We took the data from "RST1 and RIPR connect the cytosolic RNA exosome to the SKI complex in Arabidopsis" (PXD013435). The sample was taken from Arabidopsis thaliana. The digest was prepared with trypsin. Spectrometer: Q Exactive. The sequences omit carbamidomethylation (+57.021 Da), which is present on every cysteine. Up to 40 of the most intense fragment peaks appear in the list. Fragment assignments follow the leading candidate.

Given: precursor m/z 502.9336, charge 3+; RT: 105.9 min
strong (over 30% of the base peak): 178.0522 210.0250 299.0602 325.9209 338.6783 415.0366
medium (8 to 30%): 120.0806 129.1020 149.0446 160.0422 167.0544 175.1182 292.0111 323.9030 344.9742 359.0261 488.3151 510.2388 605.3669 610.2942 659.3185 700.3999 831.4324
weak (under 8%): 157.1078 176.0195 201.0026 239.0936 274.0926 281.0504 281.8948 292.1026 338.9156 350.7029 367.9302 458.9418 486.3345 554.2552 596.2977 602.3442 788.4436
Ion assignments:
120.0806,imm. F
157.1078,b_2 2+
175.1182,y_1
338.6783,b_5 2+
350.7029,y_6 2+
488.3151,y_4
510.2388,b_8 2+
610.2942,b_10 2+
659.3185,b_5-NH3
700.3999,y_6
831.4324,y_7
Plausible peptides: {"RRTFDMPDSLIR": "almost certain, 99%"}
Modified residues: none; Elemental formula: C64H107N21O19S; Theoretical neutral mass: 1505.7773 Da; Intensity explained: 34%; Bond coverage: 6 of 11; Precursor neutral mass: 1505.779 Da; Stretches of unproven order: T3-D5, P7-D8, S9-L10